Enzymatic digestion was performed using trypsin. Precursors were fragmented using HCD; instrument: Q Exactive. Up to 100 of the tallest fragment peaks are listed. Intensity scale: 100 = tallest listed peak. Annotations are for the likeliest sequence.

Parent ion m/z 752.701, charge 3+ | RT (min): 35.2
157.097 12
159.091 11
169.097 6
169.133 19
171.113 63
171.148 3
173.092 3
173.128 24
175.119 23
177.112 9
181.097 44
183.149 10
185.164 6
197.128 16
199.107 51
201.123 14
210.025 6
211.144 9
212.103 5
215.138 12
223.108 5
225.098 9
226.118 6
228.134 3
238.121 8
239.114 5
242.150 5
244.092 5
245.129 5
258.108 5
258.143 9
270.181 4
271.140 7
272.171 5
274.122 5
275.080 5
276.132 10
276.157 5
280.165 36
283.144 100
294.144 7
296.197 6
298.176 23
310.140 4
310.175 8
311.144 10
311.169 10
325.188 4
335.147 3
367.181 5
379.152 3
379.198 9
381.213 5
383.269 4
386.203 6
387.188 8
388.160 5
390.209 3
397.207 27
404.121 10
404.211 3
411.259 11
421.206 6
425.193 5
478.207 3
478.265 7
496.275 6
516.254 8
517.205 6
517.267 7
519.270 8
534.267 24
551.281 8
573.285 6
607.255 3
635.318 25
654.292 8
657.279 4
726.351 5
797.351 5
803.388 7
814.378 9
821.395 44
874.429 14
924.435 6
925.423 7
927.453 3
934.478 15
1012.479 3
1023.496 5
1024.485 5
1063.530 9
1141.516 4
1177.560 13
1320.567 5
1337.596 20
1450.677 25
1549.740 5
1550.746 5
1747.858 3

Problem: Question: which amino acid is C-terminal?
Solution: Lysine (K)

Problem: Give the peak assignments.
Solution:
- imm(W), 159.091
- y3++, 199.107
- internal PTV-H2O, 280.165
- a2+, 283.144
- internal PTV, 298.176
- y2+, 310.175
- b2+, 311.144
- y3-H2O+, 379.198
- internal HSY, 388.160
- y3+, 397.207
- internal C[+57.0215]NE, 404.121
- internal PTVL, 411.259
- internal WTH, 425.193
- internal PTPTV, 496.275
- y4-H2O+, 516.254
- internal LC[+57.0215]NE, 517.205
- y4+, 534.267
- y5+, 635.318
- y6-H2O+, 803.388
- y6+, 821.395
- y14++, 874.429
- y7+, 934.478
- y8+, 1063.530
- y9+, 1177.560
- y10-NH3+, 1320.567
- y10+, 1337.596
- y11+, 1450.677
- y12+, 1549.740
- y12+ iso1, 1550.746
- y14+, 1747.858

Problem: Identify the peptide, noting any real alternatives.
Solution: YFPTPTVLC[+57.0215]NEIWTHSYK
Reliability: 0.99

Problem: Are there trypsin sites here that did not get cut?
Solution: No missed cleavages.

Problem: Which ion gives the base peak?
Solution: At m/z 283.144 the ion is a2+, which denotes the first 2 residues (YF), charge 1+, minus CO.

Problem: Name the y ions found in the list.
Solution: y2, y3, y4, y5, y6, y7, y8, y9, y10, y11, y12 and y14.